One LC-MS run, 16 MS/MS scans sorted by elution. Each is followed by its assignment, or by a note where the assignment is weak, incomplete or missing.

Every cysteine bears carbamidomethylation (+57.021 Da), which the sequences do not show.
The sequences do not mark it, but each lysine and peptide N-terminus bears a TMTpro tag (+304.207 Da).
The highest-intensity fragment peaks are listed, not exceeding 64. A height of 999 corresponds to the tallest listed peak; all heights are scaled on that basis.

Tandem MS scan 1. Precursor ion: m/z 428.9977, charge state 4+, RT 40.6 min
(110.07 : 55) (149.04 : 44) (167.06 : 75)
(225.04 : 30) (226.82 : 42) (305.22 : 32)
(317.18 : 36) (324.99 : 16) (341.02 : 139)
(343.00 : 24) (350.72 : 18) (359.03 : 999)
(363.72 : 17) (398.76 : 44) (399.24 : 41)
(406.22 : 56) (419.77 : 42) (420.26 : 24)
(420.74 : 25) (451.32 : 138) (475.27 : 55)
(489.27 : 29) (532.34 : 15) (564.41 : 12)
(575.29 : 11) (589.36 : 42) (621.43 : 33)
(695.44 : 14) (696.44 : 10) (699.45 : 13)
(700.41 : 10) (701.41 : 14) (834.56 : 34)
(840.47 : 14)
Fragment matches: 451.32 y1 | 564.41 y2 | 621.43 y3 | 532.34 b3 | 589.36 b4 | 363.72 b5²⁺ | 840.47 b7 | 420.74 b7²⁺ | 489.27 b8²⁺ | 575.29 b10²⁺ | 110.07 imm. H | 305.22 cleaved tag
Rank 1: LGGGHGGHN(deam)GLK (confidence 98%)
Chemical formula: C62[13C]14H123N19[15N]4O21
Calculated monoisotopic mass: 1711.9615 Da

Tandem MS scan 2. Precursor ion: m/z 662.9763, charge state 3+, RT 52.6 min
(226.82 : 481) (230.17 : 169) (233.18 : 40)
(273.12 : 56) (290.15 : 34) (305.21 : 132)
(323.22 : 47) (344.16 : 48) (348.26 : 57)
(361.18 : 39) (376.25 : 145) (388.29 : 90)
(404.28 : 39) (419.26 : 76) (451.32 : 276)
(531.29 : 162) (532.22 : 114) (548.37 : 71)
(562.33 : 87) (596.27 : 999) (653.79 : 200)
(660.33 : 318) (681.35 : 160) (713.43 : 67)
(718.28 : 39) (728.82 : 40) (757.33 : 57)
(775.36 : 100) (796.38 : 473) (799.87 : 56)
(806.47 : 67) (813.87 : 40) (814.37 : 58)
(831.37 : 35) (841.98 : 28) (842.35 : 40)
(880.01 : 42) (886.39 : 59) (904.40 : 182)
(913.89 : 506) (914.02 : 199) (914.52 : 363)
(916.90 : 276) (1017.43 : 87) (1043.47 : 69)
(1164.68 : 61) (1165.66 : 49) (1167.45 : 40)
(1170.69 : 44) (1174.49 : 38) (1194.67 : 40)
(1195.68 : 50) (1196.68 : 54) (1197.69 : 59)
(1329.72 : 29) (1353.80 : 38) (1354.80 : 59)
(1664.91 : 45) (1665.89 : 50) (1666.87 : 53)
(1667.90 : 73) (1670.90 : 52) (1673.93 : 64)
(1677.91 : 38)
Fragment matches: 290.15 y2 | 361.18 y3 | 531.29 y5 | 660.33 y6 | 775.36 y7 | 904.40 y8 | 596.27 y10²⁺ | 653.79 y11²⁺ | 419.26 b1 | 681.35 b3 | 796.38 b4 | 728.82 b9²⁺ | 757.33 b10²⁺ | 813.87 b11²⁺ | 273.12 y2-NH3 | 344.16 y3-NH3 | 886.39 y8-H2O | 1043.47 y9-NH3 | 532.22 int N(deam)MRE | 305.21 cleaved tag | 814.37 b11²⁺ iso1
Rank 1: NFDN(deam)MREDEGLADR (confidence 99%)
Chemical formula: C75[13C]7H128N22[15N]2O31S
Calculated monoisotopic mass: 1985.9074 Da

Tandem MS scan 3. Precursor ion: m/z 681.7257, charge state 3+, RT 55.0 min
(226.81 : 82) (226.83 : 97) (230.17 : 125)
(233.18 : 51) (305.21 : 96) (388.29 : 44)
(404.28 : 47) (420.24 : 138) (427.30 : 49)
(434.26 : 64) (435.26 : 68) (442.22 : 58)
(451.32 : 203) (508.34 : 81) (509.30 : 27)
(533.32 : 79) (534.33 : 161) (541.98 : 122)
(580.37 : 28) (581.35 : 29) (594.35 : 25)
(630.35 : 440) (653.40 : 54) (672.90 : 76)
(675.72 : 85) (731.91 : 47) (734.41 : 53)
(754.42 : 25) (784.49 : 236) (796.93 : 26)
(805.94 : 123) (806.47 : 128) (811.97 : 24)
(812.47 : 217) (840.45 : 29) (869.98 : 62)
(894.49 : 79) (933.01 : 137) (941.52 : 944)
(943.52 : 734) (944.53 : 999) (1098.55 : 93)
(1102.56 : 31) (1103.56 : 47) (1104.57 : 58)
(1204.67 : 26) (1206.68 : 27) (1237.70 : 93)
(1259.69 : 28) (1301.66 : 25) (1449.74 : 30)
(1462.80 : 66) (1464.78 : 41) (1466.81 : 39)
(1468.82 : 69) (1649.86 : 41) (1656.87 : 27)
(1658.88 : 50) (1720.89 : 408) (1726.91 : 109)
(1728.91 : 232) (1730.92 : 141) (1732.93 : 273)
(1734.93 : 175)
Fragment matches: 451.32 y1 | 508.34 y2 | 784.49 y4 | 812.47 y9²⁺ | 541.98 y9³⁺ | 420.24 b1 | 1259.69 b6 | 630.35 b6²⁺ | 796.93 b9²⁺ | 675.72 precursor-H2O³⁺ | 305.21 cleaved tag
Rank 1: DGNKVDLYGK and a sodium ion in place of a proton (+21.982 Da), position not fixed by the fragments (confidence 25%)

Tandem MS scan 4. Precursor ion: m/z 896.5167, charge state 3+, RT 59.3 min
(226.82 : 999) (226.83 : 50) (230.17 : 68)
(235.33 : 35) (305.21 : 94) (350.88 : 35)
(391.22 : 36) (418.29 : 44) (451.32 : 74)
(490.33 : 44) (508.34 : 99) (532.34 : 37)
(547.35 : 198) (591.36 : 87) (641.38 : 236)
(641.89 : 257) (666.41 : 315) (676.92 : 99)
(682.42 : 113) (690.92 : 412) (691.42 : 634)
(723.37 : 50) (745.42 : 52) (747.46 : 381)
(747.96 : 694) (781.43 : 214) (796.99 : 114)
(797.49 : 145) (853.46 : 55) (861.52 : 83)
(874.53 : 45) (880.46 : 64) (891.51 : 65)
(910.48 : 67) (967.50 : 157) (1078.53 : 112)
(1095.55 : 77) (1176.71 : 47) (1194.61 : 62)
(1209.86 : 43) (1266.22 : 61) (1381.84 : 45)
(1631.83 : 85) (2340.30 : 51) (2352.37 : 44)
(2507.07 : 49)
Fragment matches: 451.32 y1 | 508.34 y2 | 666.41 y4 | 781.43 y5 | 391.22 y5²⁺ | 910.48 y6 | 967.50 y7 | 1095.55 y8 | 1194.61 y9 | 418.29 b1 | 547.35 b5²⁺ | 641.38 b7²⁺ | 690.92 b8²⁺ | 747.46 b9²⁺ | 796.99 b10²⁺ | 490.33 y2-H2O | 1078.53 y8-NH3 | 745.42 y12-H2O²⁺ | 682.42 b8-NH3²⁺ | 305.21 cleaved tag | 641.89 b7²⁺ iso1 | 691.42 b8²⁺ iso1 | 797.49 b10²⁺ iso1
Rank 1: IKGADSTVLVQGEN(deam)GTGK (confidence 99%)
Chemical formula: C98[13C]21H202N24[15N]6O38
Calculated monoisotopic mass: 2686.5323 Da

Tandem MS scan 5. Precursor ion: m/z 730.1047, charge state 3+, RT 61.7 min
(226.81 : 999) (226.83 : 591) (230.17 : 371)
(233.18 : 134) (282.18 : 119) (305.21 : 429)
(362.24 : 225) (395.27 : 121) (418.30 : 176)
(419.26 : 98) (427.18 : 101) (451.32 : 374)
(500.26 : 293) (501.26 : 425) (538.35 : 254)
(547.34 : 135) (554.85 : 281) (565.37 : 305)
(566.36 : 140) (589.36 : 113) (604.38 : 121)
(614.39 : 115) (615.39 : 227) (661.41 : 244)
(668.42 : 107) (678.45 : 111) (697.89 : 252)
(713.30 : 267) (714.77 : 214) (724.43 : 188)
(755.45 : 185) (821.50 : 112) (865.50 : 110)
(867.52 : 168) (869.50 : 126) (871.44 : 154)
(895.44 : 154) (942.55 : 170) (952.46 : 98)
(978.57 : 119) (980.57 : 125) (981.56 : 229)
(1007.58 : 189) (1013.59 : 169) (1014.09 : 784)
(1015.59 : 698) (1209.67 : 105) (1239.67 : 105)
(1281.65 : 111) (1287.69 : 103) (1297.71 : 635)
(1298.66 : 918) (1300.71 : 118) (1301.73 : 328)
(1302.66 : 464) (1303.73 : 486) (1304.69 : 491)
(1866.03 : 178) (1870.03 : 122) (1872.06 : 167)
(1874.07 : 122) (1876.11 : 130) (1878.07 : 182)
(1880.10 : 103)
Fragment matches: 451.32 y1 | 566.36 y2 | 867.52 y5 | 981.56 y6 | 1209.67 y8 | 821.50 y9²⁺ | 418.30 b1 | 547.34 b2 | 554.85 b4²⁺ | 604.38 b5²⁺ | 661.41 b6²⁺ | 755.45 b8²⁺ | 869.50 b10²⁺ | 724.43 precursor-NH3³⁺ | 305.21 cleaved tag
Rank 1: LEKEVNSTIS(fo)K (confidence 60%); or LEKEVNS(fo)TISK (confidence 15%); or LEKEVNST(fo)ISK (confidence 10%)
Same sequence; the site is what is uncertain.

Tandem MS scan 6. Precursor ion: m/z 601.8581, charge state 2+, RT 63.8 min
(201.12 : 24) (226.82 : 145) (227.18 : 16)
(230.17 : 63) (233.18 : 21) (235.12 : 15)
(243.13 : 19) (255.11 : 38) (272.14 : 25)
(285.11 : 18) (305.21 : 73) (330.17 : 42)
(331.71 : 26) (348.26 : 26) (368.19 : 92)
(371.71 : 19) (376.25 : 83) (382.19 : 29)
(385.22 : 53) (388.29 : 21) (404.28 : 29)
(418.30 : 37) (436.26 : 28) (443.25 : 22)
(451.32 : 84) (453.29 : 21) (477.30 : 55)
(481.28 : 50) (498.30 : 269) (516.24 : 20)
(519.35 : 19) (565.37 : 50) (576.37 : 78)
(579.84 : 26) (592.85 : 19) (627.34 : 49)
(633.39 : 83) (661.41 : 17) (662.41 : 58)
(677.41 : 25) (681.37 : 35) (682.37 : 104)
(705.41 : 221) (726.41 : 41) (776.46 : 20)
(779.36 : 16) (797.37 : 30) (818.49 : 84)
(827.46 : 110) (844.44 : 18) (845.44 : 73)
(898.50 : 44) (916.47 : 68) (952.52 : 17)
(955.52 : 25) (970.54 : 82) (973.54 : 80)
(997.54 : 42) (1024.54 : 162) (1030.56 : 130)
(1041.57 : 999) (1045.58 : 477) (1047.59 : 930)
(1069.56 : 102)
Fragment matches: 272.14 y2 | 385.22 y3 | 498.30 y4 | 627.34 y5 | 726.41 y6 | 827.46 y7 | 376.25 b1 | 477.30 b2 | 576.37 b3 | 705.41 b4 | 818.49 b5 | 255.11 y2-NH3 | 368.19 y3-NH3 | 481.28 y4-NH3 | 348.26 a1 | 677.41 a4 | 592.85 precursor-H2O²⁺ | 330.17 int TVE | 443.25 int TVEL | 305.21 cleaved tag
Rank 1: ATVELLN(-nh3)R (confidence 70%)

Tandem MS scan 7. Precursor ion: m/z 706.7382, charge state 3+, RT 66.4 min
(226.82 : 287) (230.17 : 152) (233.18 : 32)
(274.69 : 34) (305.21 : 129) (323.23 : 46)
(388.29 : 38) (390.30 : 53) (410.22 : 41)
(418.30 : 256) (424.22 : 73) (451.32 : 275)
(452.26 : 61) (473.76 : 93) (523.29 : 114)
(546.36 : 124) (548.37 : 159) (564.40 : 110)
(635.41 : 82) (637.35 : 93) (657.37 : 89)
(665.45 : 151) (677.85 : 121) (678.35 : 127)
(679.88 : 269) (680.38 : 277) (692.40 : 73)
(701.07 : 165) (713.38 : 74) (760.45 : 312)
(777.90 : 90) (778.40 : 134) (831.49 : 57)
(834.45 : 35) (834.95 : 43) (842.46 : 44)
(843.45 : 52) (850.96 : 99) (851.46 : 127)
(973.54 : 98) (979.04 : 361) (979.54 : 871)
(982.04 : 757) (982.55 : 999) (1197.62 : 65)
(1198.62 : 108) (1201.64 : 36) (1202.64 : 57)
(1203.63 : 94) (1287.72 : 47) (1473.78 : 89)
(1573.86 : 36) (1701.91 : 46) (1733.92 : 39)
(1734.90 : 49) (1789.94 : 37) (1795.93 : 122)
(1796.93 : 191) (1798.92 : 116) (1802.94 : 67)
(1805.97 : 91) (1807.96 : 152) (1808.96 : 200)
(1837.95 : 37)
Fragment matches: nothing assigned
Rank 1: not identified

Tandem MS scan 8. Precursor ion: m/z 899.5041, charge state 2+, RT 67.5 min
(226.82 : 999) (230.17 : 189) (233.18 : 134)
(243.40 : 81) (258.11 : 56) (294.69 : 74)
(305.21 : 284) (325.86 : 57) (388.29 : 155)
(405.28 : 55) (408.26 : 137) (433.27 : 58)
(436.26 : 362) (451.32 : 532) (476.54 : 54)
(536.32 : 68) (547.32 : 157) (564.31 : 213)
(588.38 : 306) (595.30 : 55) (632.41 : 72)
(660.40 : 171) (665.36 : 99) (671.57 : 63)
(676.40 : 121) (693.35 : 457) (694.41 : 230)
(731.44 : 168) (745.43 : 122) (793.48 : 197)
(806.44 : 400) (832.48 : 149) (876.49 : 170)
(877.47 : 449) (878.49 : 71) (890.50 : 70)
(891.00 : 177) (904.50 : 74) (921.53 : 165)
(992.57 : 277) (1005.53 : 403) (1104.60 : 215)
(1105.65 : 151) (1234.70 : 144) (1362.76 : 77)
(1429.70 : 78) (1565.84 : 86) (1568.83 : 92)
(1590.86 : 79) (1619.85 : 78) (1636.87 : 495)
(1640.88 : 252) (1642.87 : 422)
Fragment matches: 451.32 y1 | 694.41 y3 | 793.48 y4 | 921.53 y5 | 992.57 y6 | 1105.65 y7 | 1234.70 y8 | 1362.76 y9 | 436.26 b1 | 564.31 b2 | 693.35 b3 | 806.44 b4 | 877.47 b5 | 1005.53 b6 | 1104.60 b7 | 676.40 y3-H2O | 904.50 y5-NH3 | 408.26 a1 | 536.32 a2 | 665.36 a3 | 890.50 precursor-H2O²⁺ | 891.00 precursor-NH3²⁺ | 258.11 int QE | 305.21 cleaved tag
Rank 1: MQELAQVS(fo)QK (confidence 90%)
Chemical formula: C65[13C]14H134N16[15N]4O24S
Calculated monoisotopic mass: 1796.9952 Da

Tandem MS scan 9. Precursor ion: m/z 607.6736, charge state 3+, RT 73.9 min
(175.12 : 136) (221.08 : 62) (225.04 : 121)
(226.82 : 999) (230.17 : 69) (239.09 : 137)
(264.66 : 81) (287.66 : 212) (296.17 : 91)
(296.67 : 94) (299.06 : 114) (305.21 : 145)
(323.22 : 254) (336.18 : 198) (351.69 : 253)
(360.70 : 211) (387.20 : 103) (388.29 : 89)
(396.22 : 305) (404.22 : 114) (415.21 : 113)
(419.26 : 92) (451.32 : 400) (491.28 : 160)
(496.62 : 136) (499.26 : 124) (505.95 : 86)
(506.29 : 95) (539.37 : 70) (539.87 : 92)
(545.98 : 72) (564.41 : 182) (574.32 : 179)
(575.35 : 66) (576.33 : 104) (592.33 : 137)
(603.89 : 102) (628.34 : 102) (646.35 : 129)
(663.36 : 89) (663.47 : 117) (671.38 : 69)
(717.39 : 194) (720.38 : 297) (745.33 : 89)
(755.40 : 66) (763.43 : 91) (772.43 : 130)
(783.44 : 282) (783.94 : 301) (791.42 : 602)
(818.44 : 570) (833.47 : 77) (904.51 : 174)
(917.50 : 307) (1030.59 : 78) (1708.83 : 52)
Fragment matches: 175.12 y1 | 404.22 y4 | 646.35 y6 | 717.39 y7 | 818.44 y8 | 917.50 y9 | 1030.59 y10 | 491.28 b2 | 592.33 b3 | 720.38 b4 | 791.42 b5 | 904.51 b6 | 387.20 y4-NH3 | 628.34 y6-H2O | 574.32 b3-H2O | 763.43 a5 | 305.21 cleaved tag
Rank 1: GETQALVTAT(fo)LGTAR (confidence 85%)
Chemical formula: C71[13C]7H134N20[15N]2O27
Calculated monoisotopic mass: 1819.9964 Da

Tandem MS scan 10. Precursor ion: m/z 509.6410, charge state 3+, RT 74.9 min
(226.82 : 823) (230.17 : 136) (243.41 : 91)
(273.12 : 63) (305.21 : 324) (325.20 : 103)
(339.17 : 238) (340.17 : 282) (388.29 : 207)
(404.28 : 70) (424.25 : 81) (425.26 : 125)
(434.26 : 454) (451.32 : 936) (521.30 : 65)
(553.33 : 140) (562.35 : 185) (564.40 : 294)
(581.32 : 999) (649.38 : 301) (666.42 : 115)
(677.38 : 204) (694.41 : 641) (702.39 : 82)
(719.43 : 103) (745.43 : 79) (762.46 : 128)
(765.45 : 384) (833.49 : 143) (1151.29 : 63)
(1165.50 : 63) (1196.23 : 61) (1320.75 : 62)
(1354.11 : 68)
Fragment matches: 451.32 y1 | 562.35 y2 | 649.38 y3 | 325.20 y3²⁺ | 762.46 y4 | 833.49 y5 | 434.26 b1 | 581.32 b2 | 694.41 b3 | 765.45 b4 | 745.43 y4-NH3 | 553.33 a2 | 666.42 a3 | 305.21 cleaved tag
Rank 1: EFLALSE(-h2o)K (confidence 65%); or EFLALS(-h2o)EK (confidence 25%)
Same sequence; the site is what is uncertain.

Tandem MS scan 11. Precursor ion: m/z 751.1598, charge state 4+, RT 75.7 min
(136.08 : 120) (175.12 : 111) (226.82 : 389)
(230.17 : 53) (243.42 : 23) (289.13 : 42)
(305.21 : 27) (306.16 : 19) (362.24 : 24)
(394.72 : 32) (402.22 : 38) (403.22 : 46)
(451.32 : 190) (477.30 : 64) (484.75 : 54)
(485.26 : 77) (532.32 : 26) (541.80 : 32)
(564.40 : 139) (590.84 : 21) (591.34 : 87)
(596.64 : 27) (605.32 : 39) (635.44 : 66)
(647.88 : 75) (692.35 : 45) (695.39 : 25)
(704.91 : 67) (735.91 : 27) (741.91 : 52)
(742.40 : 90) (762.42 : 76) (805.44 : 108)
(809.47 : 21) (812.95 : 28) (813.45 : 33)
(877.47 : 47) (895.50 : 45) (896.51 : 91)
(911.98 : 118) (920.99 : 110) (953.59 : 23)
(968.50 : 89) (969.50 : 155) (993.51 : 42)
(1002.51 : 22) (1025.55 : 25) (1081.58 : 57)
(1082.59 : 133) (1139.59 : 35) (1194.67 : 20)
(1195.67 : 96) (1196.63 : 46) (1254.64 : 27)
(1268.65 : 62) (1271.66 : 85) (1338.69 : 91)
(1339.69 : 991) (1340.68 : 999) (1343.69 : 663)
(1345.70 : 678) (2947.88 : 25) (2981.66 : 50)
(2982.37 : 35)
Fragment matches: 451.32 y1 | 564.40 y2 | 635.44 y3 | 953.59 b3 | 477.30 b3²⁺ | 591.34 b5²⁺ | 647.88 b6²⁺ | 704.91 b7²⁺ | 762.42 b8²⁺ | 812.95 b9²⁺ | 877.47 b10²⁺ | 920.99 b11²⁺ | 1002.51 b12²⁺ | 911.98 b11-H2O²⁺ | 993.51 b12-H2O²⁺ | 136.08 imm. Y | 305.21 cleaved tag | 813.45 b9²⁺ iso1
Rank 1: KSEPMLNDTESYFNTAIK as its M+1 isotope (confidence 99%)
Chemical formula: C115[13C]21H217N25[15N]6O41S
Calculated monoisotopic mass: 2999.6096 Da

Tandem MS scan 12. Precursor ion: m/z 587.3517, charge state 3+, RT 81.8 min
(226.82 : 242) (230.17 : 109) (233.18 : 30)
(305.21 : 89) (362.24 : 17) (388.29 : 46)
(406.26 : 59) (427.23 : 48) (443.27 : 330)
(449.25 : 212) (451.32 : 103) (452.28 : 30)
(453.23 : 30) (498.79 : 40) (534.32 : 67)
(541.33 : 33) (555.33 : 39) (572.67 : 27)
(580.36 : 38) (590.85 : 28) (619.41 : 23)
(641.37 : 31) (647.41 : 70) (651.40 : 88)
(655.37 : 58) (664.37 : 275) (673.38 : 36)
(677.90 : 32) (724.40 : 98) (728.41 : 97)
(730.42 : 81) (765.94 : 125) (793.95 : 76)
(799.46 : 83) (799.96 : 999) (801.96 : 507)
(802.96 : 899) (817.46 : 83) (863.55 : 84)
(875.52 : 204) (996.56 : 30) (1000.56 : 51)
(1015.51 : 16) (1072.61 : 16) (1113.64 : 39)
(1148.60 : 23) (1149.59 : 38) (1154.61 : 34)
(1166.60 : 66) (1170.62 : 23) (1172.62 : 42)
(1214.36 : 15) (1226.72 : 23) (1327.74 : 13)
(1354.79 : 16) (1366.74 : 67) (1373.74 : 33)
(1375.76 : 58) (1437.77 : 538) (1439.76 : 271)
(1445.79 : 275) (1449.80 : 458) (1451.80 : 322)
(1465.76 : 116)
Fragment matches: 451.32 y1 | 580.36 y2 | 651.40 y3 | 863.55 y5 | 1000.56 y6 | 1113.64 y7 | 1354.79 y9 | 677.90 y9²⁺ | 406.26 b1 | 534.32 b2 | 647.41 b3 | 996.56 b6 | 619.41 a3 | 305.21 cleaved tag
Rank 1: TQLIDVIAEK, carrying a sodium ion in place of a proton (+21.982 Da) at an undetermined site (confidence 40%)

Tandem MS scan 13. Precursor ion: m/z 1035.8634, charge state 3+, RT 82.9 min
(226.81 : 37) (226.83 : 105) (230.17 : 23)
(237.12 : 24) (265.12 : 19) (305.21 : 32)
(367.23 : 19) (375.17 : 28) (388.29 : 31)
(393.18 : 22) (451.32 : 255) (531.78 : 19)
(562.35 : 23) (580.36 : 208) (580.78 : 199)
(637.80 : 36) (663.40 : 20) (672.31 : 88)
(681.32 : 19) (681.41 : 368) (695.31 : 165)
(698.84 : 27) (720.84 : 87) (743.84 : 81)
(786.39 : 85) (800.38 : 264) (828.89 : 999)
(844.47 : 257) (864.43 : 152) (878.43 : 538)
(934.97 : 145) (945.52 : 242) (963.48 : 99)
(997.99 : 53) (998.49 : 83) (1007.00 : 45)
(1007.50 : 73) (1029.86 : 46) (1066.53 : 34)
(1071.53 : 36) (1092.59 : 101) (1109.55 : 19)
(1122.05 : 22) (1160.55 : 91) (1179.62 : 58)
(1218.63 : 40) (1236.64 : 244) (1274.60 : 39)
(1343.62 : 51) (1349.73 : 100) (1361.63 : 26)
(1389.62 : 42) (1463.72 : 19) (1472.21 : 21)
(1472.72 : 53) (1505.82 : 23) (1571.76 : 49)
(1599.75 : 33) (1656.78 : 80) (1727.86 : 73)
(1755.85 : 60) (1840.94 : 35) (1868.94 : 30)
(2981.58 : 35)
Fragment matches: 451.32 y1 | 580.36 y2 | 681.41 y3 | 844.47 y4 | 945.52 y5 | 1092.59 y6 | 1179.62 y7 | 1236.64 y8 | 1349.73 y9 | 1505.82 y11 | 1160.55 b6 | 580.78 b6²⁺ | 1274.60 b7 | 637.80 b7²⁺ | 562.35 y2-H2O | 663.40 y3-H2O | 1218.63 y8-H2O | 997.99 b15-NH3²⁺ | 1071.53 b16-NH3²⁺ | 1122.05 b17-NH3²⁺ | 367.23 int PLGV | 393.18 int GSFT | 305.21 cleaved tag | 998.49 b15-NH3²⁺ iso1
Rank 1: YRYEQ(deam)DNNPLGVIGSFTYTEK as its M+2 isotope (confidence 90%)
Chemical formula: C128[13C]14H213N29[15N]4O44
Calculated monoisotopic mass: 3102.5795 Da

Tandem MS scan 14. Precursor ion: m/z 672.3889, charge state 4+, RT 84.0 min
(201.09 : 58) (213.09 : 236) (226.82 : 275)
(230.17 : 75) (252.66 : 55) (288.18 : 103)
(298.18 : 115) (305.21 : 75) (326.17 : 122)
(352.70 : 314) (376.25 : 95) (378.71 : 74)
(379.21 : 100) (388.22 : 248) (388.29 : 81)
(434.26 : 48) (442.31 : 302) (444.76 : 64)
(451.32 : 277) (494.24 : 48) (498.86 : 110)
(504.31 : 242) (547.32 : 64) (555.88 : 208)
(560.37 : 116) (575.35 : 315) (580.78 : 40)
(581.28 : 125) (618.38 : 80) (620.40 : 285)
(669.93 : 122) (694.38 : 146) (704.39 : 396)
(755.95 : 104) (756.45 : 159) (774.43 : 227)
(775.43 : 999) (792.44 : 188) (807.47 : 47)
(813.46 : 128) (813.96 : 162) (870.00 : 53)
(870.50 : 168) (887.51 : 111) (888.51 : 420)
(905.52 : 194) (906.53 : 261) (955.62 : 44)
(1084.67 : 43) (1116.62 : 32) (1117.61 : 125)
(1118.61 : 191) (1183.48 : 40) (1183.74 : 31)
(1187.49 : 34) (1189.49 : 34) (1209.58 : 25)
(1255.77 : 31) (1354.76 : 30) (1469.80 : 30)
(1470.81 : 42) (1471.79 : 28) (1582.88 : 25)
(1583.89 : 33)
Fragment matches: 451.32 y1 | 442.31 y2²⁺ | 498.86 y3²⁺ | 555.88 y4²⁺ | 620.40 y5²⁺ | 669.93 y6²⁺ | 376.25 b1 | 504.31 b2 | 575.35 b3 | 704.39 b4 | 775.43 b5 | 888.51 b6 | 1116.62 b8 | 870.50 b6-H2O | 201.09 int AE | 305.21 cleaved tag
Rank 1: AQAEAILDCAVENIKK as its M+1 isotope (confidence 99%)
Chemical formula: C99[13C]21H204N24[15N]6O35S
Calculated monoisotopic mass: 2684.5353 Da

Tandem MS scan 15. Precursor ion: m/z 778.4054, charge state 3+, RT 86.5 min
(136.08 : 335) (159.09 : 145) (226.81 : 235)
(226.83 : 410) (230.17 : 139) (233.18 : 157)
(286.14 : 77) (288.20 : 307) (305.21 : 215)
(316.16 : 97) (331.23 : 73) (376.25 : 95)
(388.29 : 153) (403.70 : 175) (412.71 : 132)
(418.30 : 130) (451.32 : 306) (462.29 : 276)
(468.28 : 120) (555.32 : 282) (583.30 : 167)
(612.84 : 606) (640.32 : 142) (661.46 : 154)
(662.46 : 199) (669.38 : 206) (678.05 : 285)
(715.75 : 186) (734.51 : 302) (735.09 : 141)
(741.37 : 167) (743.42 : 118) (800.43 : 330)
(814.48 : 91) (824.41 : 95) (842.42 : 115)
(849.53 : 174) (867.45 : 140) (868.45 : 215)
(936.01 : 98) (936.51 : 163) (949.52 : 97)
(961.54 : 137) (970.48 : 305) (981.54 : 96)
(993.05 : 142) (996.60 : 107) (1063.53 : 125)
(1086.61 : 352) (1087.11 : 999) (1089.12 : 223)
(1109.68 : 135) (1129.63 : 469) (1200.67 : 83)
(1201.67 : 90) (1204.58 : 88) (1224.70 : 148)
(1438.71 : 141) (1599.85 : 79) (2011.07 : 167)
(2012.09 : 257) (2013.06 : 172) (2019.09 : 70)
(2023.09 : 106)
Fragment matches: 288.20 y2 | 814.48 y7 | 961.54 y8 | 1129.63 y10 | 1200.67 y11 | 468.28 b1 | 583.30 b2 | 640.32 b3 | 741.37 b4 | 842.42 b5 | 970.48 b6 | 1204.58 b8 | 555.32 y5-H2O | 867.45 y16-NH3²⁺ | 824.41 b5-H2O | 286.14 int LGD | 316.16 int PAF | 136.08 imm. Y | 305.21 cleaved tag | 1201.67 y11 iso1
Rank 1: YN(deam)GTTQYAPAFLQLGDLR (confidence 99%)
Chemical formula: C100[13C]7H162N24[15N]2O32
Calculated monoisotopic mass: 2332.2024 Da

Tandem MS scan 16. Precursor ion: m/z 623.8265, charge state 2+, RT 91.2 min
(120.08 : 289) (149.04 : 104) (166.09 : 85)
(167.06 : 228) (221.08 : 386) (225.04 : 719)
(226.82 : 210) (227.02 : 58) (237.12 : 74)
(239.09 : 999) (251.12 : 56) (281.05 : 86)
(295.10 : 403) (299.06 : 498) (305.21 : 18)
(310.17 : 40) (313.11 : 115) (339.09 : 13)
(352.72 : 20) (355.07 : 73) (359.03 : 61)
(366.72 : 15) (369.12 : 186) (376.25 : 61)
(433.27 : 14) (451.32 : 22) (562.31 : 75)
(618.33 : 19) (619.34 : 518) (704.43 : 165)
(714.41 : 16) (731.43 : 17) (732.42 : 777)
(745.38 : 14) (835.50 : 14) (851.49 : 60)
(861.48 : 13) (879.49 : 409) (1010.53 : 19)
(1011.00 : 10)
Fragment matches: 166.09 y1 | 237.12 y2 | 376.25 b1 | 433.27 b2 | 562.31 b3 | 619.34 b4 | 732.42 b5 | 879.49 b6 | 1010.53 b7 | 714.41 b5-H2O | 861.48 b6-H2O | 704.43 a5 | 851.49 a6 | 120.08 imm. F | 305.21 cleaved tag
Rank 1: AGEGIFMAF (confidence 99%)
Chemical formula: C52[13C]7H88N10[15N]2O15S
Calculated monoisotopic mass: 1245.6388 Da

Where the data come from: Enzyme: trypsin. Spectra from Orbitrap Fusion Lumos.